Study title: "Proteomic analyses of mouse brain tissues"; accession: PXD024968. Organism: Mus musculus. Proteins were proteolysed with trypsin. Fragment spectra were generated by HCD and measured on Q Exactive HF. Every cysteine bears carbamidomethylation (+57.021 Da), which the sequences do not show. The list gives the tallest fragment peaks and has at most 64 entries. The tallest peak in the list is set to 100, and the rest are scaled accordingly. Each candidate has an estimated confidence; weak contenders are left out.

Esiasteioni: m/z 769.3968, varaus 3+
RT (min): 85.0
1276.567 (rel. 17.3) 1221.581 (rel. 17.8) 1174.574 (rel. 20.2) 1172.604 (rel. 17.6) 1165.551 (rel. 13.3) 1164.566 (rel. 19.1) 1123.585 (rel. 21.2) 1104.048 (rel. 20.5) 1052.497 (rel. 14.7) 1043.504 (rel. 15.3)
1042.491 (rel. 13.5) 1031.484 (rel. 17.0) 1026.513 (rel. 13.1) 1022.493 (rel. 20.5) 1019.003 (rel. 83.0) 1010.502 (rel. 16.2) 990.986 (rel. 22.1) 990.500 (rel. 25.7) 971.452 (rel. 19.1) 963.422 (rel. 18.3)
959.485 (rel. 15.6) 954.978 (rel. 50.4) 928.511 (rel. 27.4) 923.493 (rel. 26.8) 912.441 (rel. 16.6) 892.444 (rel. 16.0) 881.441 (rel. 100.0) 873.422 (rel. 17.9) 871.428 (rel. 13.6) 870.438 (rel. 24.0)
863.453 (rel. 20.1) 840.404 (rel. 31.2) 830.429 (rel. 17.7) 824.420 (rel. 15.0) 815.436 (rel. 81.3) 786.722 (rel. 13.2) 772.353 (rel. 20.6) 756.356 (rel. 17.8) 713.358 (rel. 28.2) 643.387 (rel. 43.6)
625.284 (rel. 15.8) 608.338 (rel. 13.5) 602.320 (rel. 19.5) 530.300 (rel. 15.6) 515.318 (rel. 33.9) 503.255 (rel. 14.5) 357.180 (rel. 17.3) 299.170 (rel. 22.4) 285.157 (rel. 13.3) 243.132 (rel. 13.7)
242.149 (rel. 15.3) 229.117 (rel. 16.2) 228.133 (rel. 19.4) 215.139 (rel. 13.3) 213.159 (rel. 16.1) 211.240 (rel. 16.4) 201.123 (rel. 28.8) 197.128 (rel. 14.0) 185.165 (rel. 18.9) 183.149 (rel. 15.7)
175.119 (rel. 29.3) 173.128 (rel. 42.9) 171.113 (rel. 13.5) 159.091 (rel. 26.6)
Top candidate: VGIGAFPTEQINEIGDLLQNR plus a sodium ion in place of a proton (+21.982 Da), site not determined (90%)
Source protein: Adenylosuccinate synthetase isozyme 1 (Adss1, P28650) | Position in protein: 305-325 | Observed mass: 2305.169 Da
Assigned peaks:
m/z 175.119: y1
m/z 228.133: int. GIG
m/z 242.149: int. IGA
m/z 299.170: int. GIGA
m/z 530.300: y4
m/z 643.387: y5
m/z 815.436: y7
m/z 881.441: y15++
m/z 928.511: y8
m/z 954.978: y16++
m/z 990.500: y17++
m/z 1010.502: y18-NH3++
m/z 1019.003: y18++
m/z 1022.493: b10
m/z 1104.048: y20++